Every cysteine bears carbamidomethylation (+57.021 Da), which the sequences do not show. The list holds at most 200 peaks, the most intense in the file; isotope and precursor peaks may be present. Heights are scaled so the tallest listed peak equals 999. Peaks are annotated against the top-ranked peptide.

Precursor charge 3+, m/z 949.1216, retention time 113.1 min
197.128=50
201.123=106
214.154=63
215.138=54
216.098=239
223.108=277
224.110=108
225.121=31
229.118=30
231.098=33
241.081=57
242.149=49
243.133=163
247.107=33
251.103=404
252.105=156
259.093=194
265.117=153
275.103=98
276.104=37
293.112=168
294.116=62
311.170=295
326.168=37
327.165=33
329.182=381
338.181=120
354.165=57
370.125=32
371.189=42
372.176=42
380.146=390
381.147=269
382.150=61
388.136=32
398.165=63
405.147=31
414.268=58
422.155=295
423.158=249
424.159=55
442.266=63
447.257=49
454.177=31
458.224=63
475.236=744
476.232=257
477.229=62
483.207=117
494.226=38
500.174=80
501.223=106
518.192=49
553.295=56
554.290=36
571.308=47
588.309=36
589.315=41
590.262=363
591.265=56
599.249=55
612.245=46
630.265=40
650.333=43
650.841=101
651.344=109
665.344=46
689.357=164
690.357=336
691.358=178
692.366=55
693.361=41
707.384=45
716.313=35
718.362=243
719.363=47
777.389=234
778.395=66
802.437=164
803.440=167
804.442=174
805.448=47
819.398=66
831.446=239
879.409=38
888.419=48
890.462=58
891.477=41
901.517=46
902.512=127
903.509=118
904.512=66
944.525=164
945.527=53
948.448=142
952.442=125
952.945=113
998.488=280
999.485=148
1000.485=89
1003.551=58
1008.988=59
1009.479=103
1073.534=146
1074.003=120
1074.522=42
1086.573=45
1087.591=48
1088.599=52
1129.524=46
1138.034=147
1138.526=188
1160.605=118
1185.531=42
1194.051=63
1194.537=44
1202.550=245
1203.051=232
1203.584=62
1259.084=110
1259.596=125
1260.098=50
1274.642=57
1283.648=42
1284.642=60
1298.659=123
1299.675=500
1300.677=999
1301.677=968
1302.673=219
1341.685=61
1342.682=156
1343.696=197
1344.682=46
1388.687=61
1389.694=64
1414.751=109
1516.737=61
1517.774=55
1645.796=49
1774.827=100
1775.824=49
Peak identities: 338.181 [y2]; 475.236 [y3]; 590.262 [y4]; 718.362 [y5]; 831.446 [y6]; 944.525 [y7]; 1160.605 [y9]; 1274.642 [y10]; 1388.687 [y11]; 1516.737 [y12]; 1645.796 [y13]; 1774.827 [y14]; 952.442 [y15²⁺]; 1008.988 [y16²⁺]; 1138.034 [y18²⁺]; 1202.550 [y19²⁺]; 1259.084 [y20²⁺]; 201.123 [b2]; 329.182 [b3]; 442.266 [b4]; 571.308 [b5]; 879.409 [y14-NH3²⁺]; 1129.524 [y18-NH3²⁺]; 1194.051 [y19-NH3²⁺]; 311.170 [b3-H2O]; 553.295 [b5-H2O]; 554.290 [b5-NH3]; 414.268 [a4]; 354.165 [int LEE-H2O]; 370.125 [int EEE-H2O]; 371.189 [int QLE]; 372.176 [int LEE]; 388.136 [int EEE]; 458.224 [int SQLE]; 591.265 [y4 isotope]; 719.363 [y5 isotope]; 945.527 [y7 isotope]; 952.945 [y15²⁺ isotope]; 1203.051 [y19²⁺ isotope]; 1259.596 [y20²⁺ isotope]; 1260.098 [y20²⁺ 2nd isotope]; 1389.694 [y11 isotope]; 1775.824 [y14 isotope]
Possible identities:
* LSQLEEELEEEQNNSELLKDHYR | 0.99
Modified residues: none
Molecular formula: C120H189N33O47
Monoisotopic mass: 2844.3414 Da
Matched intensity: 29%
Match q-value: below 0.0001
Protein match: Myosin-14 (Myh14, Q6URW6)
Location: 1759-1781
Taxon: Mus musculus
Observed mass: 2844.343 Da

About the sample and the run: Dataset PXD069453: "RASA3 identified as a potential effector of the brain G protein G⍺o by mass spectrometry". The sample was prepared from Mus musculus. The sample: material: whole brain lysate immunoprecipitate; treatment: anti-Gαo IP, GDP; dose: 100 µM nucleotide; extract: gel plug in-gel tryptic digest. The digest was prepared with trypsin. The spectra were recorded on Q Exactive Plus.